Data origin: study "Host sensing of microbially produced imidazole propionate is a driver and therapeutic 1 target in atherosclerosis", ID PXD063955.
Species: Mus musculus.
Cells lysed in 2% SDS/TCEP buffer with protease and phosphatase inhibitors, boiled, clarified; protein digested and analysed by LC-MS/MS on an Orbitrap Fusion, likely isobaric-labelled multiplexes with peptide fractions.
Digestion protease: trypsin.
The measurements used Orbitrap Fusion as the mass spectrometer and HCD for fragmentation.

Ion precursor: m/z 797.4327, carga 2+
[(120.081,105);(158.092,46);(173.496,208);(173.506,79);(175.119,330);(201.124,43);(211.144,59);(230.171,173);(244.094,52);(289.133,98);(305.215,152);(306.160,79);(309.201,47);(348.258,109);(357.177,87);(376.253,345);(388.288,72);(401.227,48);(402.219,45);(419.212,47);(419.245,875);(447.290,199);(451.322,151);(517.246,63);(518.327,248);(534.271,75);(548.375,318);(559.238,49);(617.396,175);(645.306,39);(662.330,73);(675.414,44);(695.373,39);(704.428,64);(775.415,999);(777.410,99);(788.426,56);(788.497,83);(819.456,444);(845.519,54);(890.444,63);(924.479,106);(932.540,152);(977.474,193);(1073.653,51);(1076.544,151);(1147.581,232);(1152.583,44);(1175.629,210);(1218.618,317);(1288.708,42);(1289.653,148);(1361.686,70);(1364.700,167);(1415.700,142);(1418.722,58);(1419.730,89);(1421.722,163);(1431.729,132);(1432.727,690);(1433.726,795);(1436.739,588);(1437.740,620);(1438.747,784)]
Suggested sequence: [+304.2071]-AAAVSDIQDLMR 99%
PTMs: a TMTpro tag on the N-terminus; Bonds covered: 11 of 11; From protein: 26S proteasome non-ATPase regulatory subunit 9 (Psmd9, Q9CR00); Taxon: Mus musculus; Observed mass: 1592.851 Da; Order not shown by the fragments: none
Peak identities: 158.092: y1-NH3 | 175.119: y1 | 244.094: int. QD | 289.133: y2-NH3 | 305.215: whole tag | 306.160: y2 | 348.258: a1 | 357.177: int. DIQ | 376.253: b1 | 402.219: y3-NH3 | 419.245: y3 | 447.290: b2 | 517.246: y4-NH3 | 518.327: b3 | 534.271: y4 | 617.396: b4 | 645.306: y5-NH3 | 662.330: y5 | 704.428: b5 | 775.415: y6 | 788.426: prec-H2O++ | 819.456: b6 | 890.444: y7 | 932.540: b7 | 977.474: y8 | 1076.544: y9 | 1147.581: y10 | 1175.629: b9 | 1218.618: y11 | 1288.708: b10